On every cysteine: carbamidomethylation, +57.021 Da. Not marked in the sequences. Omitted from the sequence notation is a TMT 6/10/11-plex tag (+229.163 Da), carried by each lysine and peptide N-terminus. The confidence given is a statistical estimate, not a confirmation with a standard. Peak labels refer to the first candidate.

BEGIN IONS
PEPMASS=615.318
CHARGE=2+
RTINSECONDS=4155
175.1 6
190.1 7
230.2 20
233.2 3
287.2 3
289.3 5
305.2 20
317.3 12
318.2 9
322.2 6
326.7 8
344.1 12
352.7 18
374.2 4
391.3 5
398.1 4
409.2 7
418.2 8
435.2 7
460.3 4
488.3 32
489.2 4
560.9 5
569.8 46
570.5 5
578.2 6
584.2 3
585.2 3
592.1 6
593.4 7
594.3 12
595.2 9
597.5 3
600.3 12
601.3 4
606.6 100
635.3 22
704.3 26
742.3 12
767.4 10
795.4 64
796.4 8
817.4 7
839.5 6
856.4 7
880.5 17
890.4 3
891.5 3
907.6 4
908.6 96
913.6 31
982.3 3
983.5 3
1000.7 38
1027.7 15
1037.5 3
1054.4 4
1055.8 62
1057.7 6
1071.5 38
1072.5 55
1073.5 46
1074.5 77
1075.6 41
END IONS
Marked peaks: 175.1 is y1 +R | 322.2 is y2 +F | 435.2 is y3 +L | 742.3 is y5 +FC | 856.4 is y6 +N | 913.6 is y7 +G | 317.3 is b1 +S | 374.2 is b2 +G | 488.3 is b3 +N | 635.3 is b4 +F | 795.4 is b5 +C | 908.6 is b6 +L | 1055.8 is b7 +F | 305.2 is y2-NH3 | 418.2 is y3-NH3 | 839.5 is y6-NH3 | 890.4 is b6-H2O | 891.5 is b6-NH3 | 1037.5 is b7-H2O | 289.3 is a1 | 460.3 is a3 | 767.4 is a5 | 880.5 is a6 | 606.6 is p-H2O²⁺ | 489.2 is b3 iso1 | 796.4 is b5 iso1
First choice: SGNFCLFR
Probability correct: 99%
Mods: only the fixed ones
Molecular formula: C52[13C]4H85N14[15N]O14S
Calculated monoisotopic mass: 1228.6226 Da
Explained intensity: 49%
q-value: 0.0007
From protein: Serotransferrin (TF, P02787)
Observed mass: 1228.621 Da
Peptide ends: one end was not made by the enzyme
Order not fixed by the main ion series: none

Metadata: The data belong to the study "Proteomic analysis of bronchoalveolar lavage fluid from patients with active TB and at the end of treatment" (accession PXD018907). Species: Homo sapiens. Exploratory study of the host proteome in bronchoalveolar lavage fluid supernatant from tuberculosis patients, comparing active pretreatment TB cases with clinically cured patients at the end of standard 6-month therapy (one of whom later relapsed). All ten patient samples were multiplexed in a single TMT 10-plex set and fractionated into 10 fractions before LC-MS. Sample conditions: material: bronchoalveolar lavage fluid supernatant; mixed groups: active TB pretreatment and end of treatment in one TMT set; extract: albumin and IgG depleted, C18 StageTip fractionated peptides; fraction: fraction 7. Proteins were proteolysed with trypsin. Instrument: Orbitrap Fusion Lumos, CID. Expect fragment mass errors of up to 0.5 m/z.